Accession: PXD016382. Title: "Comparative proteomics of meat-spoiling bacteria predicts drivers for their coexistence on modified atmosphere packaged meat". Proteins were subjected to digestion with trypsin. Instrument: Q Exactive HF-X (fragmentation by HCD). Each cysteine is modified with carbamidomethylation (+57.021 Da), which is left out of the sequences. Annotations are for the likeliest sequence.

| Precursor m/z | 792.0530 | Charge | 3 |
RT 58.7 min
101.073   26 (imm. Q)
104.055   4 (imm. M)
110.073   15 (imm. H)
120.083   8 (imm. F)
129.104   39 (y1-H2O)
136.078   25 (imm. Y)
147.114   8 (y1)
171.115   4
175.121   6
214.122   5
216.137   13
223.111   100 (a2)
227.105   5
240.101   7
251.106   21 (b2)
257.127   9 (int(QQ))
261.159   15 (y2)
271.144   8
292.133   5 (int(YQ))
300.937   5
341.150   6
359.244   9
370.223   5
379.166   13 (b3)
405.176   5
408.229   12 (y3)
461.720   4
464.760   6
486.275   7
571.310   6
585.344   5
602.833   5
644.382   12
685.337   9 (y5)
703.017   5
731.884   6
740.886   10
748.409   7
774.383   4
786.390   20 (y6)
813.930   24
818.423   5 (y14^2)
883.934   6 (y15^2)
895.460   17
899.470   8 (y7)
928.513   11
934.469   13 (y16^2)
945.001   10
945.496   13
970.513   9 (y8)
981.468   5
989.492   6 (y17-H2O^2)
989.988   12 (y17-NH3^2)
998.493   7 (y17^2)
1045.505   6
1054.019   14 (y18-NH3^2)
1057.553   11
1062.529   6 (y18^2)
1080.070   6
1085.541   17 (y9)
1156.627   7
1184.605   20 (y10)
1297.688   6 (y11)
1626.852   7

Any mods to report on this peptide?
No, nothing to report.

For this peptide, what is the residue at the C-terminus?
Residue: lysine (K).

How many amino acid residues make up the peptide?
20 residues in total.

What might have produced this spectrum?
SYQQTMSNHIVDALTNYFNK
Probability correct: 0.99

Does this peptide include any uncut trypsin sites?
No.